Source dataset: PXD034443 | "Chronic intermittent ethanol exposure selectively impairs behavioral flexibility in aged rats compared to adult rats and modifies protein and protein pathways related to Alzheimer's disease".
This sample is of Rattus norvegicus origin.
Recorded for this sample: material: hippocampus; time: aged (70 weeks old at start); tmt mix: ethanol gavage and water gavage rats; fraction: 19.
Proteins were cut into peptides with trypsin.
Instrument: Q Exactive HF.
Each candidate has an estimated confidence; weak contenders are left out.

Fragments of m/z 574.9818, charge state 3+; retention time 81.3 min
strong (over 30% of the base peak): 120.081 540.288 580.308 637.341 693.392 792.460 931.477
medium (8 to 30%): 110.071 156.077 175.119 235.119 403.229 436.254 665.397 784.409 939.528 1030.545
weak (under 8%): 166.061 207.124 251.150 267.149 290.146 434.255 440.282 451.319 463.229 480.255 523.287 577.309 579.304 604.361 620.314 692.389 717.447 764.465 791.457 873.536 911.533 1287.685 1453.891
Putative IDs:
* [TMTpro]-MSGLVFFPHLDR (99%)
Modified residues: a TMTpro tag on the N-terminus
Elemental formula: C74[13C]7H124N18[15N]2O19S
Calculated monoisotopic mass: 1721.9248 Da
Explained intensity: 90%
Bonds covered: 11 of 11
Neutral mass: 1721.924 Da
Order not shown by the fragments: none
Annotation:
110.07	imm H
120.08	imm F
175.12	y1
207.12	internal PH-CO
235.12	internal PH
251.15	internal HL
290.15	y2
403.23	y3
436.25	b1
463.23	internal PHLD
523.29	b2
540.29	y4
580.31	b3
620.31	y5-NH3
637.34	y5
665.40	a4
693.39	b4
764.47	a5
784.41	y6
792.46	b5
911.53	a6
931.48	y7
939.53	b6
1030.55	y8
1287.69	y11